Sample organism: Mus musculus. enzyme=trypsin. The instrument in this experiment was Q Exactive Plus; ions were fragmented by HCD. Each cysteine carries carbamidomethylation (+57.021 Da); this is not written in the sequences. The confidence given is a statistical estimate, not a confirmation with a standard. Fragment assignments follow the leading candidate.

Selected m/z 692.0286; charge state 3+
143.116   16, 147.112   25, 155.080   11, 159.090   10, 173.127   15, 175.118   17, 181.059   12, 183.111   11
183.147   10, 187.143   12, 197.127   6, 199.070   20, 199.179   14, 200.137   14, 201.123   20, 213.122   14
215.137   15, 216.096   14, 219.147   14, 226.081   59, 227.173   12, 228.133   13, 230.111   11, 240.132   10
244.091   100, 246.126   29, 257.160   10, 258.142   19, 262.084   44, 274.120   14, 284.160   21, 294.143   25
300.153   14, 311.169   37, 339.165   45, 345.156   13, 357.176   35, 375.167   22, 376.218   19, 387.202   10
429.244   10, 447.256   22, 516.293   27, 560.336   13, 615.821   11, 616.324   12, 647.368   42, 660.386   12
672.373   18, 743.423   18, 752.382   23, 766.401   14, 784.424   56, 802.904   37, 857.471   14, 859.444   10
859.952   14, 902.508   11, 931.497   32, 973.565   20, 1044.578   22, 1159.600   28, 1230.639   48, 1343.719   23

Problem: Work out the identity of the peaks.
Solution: y(1) 147.112; y(3) 376.218; y(4) 447.256; y(5) 560.336; y(6) 647.368; y(7) 784.424; y(8) 931.497; y(9) 1044.578; y(10) 1159.600; y(11) 1230.639; y(11)++ 615.821; y(12) 1343.719; y(12)++ 672.373; y(13)++ 752.382; y(14)++ 802.904; y(15)++ 859.444; b(2) 244.091; b(3) 357.176; y(2)-H2O 257.160; y(2)-NH3 258.142; y(4)-H2O 429.244; b(2)-H2O 226.081; b(3)-H2O 339.165; a(2) 216.096; internal-SI-CO 173.127; internal-SI-H2O 183.111; internal-LT-CO 187.143; internal-LT-H2O 197.127; internal-LL-CO 199.179; internal-NL-CO 200.137; internal-SI 201.123; internal-LT 215.137; internal-LL 227.173; internal-NL 228.133; internal-TQ 230.111; internal-CL-CO 246.126; internal-TC 262.084; internal-CL 274.120; internal-LAD 300.153; internal-CLA 345.156; internal-LTC 375.167; y(11)++ iso1 616.324; y(15)++ iso1 859.952

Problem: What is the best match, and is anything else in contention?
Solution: ENLLTCLADLFHSIATQK (confidence 0.99)

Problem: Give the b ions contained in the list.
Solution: b2 and b3.

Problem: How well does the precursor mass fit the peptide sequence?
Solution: Theory gives m/z 692.0261; the error is then +3.6 ppm.

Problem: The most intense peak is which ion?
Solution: It is b(2) at m/z 244.091: the first 2 residues (EN), charge 1+.

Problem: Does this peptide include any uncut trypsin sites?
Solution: Count: 0.